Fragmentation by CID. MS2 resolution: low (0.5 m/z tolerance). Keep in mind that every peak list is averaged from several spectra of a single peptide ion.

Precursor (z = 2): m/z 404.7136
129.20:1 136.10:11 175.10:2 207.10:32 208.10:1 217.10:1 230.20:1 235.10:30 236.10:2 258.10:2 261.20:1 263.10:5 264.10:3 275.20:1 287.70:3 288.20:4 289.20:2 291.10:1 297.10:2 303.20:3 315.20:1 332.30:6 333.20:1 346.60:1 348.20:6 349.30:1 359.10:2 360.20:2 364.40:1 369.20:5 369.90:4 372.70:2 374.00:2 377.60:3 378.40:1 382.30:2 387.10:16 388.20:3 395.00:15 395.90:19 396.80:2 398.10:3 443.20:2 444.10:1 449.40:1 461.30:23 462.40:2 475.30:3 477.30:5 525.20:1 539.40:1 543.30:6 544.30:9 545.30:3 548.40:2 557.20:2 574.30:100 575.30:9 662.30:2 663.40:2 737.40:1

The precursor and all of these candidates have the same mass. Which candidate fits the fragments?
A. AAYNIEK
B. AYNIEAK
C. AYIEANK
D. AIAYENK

The peptide is AYIEANK (C).

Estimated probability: 99%
Marked peaks: 332.30 -> y3, 461.30 -> y4, 574.30 -> y5, 287.70 -> y5^2, 369.20 -> y6^2, 235.10 -> b2, 348.20 -> b3, 477.30 -> b4, 548.40 -> b5, 207.10 -> a2, 395.90 -> p-18^2, 136.10 -> imm Y, 462.40 -> y4 13C, 575.30 -> y5 13C